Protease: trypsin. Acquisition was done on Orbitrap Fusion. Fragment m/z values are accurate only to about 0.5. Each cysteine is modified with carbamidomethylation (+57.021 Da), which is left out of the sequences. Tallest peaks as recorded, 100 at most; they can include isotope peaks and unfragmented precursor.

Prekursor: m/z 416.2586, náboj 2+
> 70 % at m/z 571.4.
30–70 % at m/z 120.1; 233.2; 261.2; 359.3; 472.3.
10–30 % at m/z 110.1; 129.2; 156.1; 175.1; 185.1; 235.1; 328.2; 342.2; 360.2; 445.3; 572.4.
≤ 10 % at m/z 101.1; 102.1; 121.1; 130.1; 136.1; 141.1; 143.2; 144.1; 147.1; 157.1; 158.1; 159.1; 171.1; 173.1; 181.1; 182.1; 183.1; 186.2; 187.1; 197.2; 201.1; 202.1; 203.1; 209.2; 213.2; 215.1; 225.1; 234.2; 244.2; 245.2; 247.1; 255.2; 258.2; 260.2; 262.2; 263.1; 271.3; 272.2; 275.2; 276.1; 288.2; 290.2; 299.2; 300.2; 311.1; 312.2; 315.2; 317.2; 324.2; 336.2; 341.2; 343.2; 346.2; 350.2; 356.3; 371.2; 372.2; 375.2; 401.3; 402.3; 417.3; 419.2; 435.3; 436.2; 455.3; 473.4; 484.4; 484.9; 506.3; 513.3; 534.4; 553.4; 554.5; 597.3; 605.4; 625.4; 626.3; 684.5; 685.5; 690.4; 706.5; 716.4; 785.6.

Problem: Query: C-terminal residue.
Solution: That is arginine (R).

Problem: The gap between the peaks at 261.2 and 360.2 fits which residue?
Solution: They sit 99.0 apart, and that matches valine (V) (residue mass 99.1).

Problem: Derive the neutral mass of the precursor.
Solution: Applying (m/z − 1.00728) × 2 yields 830.503 Da.

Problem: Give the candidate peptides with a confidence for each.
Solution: FLVLPSR
Conf.: 0.99
Runners-up: nothing close

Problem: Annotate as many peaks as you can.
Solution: 175.1 y1, 262.2 y2, 359.3 y3, 472.3 y4, 571.4 y5, 684.5 y6, 261.2 b2, 360.2 b3, 341.2 y3-H2O, 233.2 a2, 342.2 b3-H2O or y3-NH3, 572.4 y5 M+1, 685.5 y6 M+1

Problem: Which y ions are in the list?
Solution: y1, y2, y3, y4, y5 and y6.

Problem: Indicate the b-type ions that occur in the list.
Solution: b2 and b3.

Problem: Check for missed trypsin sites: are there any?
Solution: No missed cleavages.

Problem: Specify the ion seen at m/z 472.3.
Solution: You are looking at y4 at m/z 472.3, which corresponds to the last 4 residues (LPSR), charge 1+.